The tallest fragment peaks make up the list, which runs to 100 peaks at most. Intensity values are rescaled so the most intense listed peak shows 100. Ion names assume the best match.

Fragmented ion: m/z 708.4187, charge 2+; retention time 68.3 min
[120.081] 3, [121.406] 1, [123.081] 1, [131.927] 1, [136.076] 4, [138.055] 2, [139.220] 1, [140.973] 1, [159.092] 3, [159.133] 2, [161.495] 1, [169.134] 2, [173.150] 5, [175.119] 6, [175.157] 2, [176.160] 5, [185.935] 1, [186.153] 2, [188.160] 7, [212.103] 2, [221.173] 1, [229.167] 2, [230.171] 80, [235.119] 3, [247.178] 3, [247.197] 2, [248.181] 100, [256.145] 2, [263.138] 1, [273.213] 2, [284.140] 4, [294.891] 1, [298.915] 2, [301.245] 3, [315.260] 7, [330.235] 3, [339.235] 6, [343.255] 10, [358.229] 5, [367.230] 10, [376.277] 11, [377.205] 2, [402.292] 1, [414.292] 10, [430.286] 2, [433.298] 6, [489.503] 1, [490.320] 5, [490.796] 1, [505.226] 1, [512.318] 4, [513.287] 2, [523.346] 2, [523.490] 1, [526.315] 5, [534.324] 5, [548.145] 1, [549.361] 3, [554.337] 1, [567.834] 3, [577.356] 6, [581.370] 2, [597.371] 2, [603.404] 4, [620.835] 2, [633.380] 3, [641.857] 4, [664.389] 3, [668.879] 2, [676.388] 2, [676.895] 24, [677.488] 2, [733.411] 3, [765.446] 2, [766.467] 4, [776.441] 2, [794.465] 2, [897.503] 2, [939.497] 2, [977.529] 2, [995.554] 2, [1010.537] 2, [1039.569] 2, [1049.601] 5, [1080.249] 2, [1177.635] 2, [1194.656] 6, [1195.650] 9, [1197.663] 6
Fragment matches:
tag ion: 230.17
y1: 376.28
b1: 367.23
a1: 339.24
y2: 433.30
y3: 490.32
y7: 1049.60
y5: 766.47
y4: 603.40
immonium Y: 136.08
immonium W: 159.09
Top hit: [+229.1629]-HPWYLGGK[+229.1629], high
Modifications: a TMT 6/10/11-plex tag on the N-terminus and a TMT 6/10/11-plex tag on K8
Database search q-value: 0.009
Protein: Serine/threonine-protein kinase BRSK1 (Brsk1, Q5RJI5)
Position in protein: 282-289

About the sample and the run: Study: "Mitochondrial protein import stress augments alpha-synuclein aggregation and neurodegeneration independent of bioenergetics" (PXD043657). The sample was prepared from Mus musculus. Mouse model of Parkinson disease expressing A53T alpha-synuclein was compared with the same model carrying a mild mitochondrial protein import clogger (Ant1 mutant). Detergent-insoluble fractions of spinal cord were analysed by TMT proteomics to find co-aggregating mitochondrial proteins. Experimental condition: material: spinal cord, Triton X-100 insoluble fraction; extract: 0.5% Triton X-100 insoluble fraction. Protease for the digest: trypsin. Measurements were performed with Orbitrap Fusion Lumos as the instrument.